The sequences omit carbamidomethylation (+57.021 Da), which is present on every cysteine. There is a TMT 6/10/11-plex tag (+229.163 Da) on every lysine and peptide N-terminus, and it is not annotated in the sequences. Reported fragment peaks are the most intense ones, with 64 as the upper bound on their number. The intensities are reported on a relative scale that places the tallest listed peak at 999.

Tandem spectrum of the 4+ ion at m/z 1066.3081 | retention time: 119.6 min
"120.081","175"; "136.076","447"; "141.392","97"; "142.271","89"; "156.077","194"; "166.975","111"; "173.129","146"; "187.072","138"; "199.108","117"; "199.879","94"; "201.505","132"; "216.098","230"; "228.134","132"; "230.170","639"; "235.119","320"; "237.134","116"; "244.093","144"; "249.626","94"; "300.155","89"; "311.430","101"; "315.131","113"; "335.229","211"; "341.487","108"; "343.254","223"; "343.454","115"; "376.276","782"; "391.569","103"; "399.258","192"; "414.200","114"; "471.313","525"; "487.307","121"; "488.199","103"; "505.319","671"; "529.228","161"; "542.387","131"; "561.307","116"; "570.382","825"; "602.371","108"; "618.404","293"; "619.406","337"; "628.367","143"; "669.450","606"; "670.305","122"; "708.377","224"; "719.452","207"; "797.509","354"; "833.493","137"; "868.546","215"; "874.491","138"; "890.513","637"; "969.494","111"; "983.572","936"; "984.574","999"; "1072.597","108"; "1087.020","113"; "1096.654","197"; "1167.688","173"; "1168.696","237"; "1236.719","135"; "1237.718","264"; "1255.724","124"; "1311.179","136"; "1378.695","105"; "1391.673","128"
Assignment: LQVVQADIASIDSDAVVHPTNTDFYTGGEVGNTLEK
Confidence in the match: good
Modified residues: only the fixed ones; Chemical formula: C181[13C]8H299N45[15N]2O64; Calculated mass: 4261.1796 Da; Mass error: +5.6 ppm; Explained intensity: 73%; Bonds covered: 15 of 35; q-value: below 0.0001; Protein match: Core histone macro-H2A.1 (Macroh2a1, Q9QZQ8); Protein positions: 197-232; Order not fixed by the main ion series: S10-V30
Explained peaks:
  376.28 y1 +K
  505.32 y2 +E
  618.40 y3 +L
  719.45 y4 +T
  833.49 y5 +N
  890.51 y6 +G
  343.25 b1 +L
  471.31 b2 +Q
  570.38 b3 +V
  669.45 b4 +V
  797.51 b5 +Q
  868.55 b6 +A
  983.57 b7 +D
  1096.65 b8 +I
  1167.69 b9 +A
  487.31 y2-H2O
  1236.72 b10-H2O
  542.39 a3
  187.07 int(AD)
  199.11 int(PT)
  216.10 int(TN)
  228.13 int(QV)
  235.12 int(HP)
  237.13 int(VH)
  244.09 int(GGE)
  300.16 int(ADI)
  315.13 int(QAD)
  414.20 int(VQAD)
  529.23 int(PTNTD)
  120.08 immonium F
  136.08 immonium Y
  230.17 tag ion
  984.57 b7 isotope
  1168.70 b9 isotope

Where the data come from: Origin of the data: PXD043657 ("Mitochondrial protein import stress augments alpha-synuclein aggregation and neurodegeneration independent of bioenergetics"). organism=Mus musculus. Sample details: material: spinal cord, Triton X-100 insoluble fraction; extract: 0.5% Triton X-100 insoluble fraction. The proteins underwent trypsin digestion. MS/MS acquired on Orbitrap Fusion Lumos.